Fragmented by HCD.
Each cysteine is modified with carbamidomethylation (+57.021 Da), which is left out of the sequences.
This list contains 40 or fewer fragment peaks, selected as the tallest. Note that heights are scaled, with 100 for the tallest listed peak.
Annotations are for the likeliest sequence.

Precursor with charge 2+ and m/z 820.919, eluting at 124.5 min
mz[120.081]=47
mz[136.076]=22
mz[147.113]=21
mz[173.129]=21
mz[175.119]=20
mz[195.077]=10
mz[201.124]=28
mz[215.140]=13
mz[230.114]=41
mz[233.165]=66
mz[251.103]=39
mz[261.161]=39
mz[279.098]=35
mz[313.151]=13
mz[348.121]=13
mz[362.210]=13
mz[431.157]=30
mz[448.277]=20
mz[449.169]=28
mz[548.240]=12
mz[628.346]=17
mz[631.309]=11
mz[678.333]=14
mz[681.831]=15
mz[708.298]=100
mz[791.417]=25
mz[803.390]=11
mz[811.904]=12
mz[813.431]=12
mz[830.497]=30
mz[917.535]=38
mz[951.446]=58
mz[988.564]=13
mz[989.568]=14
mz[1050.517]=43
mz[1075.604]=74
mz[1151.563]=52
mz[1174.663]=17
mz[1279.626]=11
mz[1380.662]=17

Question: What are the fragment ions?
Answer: [(120.08, "imm F"), (147.11, "y1"), (173.13, "TV-CO internal"), (201.12, "TV internal"), (215.14, "LT internal"), (230.11, "TQ internal"), (233.17, "a2"), (261.16, "b2"), (362.21, "b3"), (448.28, "y4"), (631.31, "y11-H2O^2+"), (678.33, "y6"), (681.83, "y12-H2O^2+"), (791.42, "y7"), (811.90, "p-H2O^2+"), (951.45, "y8"), (1050.52, "y9"), (1151.56, "y10"), (1279.63, "y11"), (1380.66, "y12")]

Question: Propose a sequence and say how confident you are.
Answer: FLTQTVCLDDTTVK
Probability: 99%